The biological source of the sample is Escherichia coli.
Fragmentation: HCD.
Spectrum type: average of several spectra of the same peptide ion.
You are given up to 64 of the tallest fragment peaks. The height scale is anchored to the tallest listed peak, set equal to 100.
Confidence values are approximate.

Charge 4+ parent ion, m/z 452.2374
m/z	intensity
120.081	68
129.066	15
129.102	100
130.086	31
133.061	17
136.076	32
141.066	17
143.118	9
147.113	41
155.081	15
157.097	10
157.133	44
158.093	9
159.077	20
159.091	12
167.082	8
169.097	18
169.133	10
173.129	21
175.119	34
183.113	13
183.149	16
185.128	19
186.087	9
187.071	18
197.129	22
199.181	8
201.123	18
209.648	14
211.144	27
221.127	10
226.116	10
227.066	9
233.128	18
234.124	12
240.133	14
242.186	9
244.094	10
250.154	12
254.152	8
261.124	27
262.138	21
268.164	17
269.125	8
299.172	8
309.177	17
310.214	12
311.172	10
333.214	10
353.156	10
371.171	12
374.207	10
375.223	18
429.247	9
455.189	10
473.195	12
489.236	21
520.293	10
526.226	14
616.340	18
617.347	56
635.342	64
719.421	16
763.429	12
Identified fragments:
129.07 → b2
129.10 → y1-H2O
130.09 → y1-NH3
136.08 → imm Y
147.11 → y1
186.09 → int GAG
262.14 → y2
374.21 → int PYL
375.22 → y3
455.19 → b6-H2O
473.20 → b6
489.24 → int PYLD
526.23 → b7-H2O
635.34 → y5
763.43 → y6
Candidate peptides:
1. AGAGTDAAIDSLKPYLDK, fairly confident, 90%
Modifications: none
Chemical formula: C79H128N20O28
Theoretical neutral mass: 1804.9207 Da
Intensity explained: 33%
Cleavages seen: 7 of 17